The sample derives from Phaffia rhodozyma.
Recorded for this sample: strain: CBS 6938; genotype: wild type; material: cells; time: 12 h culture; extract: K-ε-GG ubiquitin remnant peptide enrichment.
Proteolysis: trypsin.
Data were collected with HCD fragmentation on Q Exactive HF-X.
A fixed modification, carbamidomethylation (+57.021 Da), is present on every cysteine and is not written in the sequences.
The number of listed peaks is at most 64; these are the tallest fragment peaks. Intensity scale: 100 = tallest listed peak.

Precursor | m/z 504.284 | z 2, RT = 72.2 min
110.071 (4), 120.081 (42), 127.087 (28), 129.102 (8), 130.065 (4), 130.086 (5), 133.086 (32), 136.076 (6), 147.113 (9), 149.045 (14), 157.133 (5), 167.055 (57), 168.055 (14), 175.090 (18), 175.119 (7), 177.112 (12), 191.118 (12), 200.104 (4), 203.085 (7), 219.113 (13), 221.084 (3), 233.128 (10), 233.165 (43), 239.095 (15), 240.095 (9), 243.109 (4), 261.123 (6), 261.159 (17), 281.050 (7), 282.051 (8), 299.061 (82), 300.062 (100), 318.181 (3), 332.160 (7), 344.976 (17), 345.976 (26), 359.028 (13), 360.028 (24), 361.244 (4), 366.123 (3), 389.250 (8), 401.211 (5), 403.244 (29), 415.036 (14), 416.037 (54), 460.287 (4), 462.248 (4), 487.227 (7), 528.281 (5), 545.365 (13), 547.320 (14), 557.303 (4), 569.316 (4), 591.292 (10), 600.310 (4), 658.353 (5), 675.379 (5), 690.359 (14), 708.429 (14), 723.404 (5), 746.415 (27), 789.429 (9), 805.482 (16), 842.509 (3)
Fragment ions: y1 at 147.113 | y3 at 361.244 | y5 at 545.365 | y6 at 708.429 | y7 at 805.482 | y7++ at 403.244 | b2 at 203.085 | y1-H2O at 129.102 | y1-NH3 at 130.086 | a2 at 175.090 | imm(Y) at 136.076
Shortlist:
- AMPYAITLK [probable, 90%]
Protein match: leucine--tRNA ligase (A0A0F7SJW3) | Position in protein: 1021-1029 | Order not fixed by the main ion series: A1-M2, A5-I6, T7-L8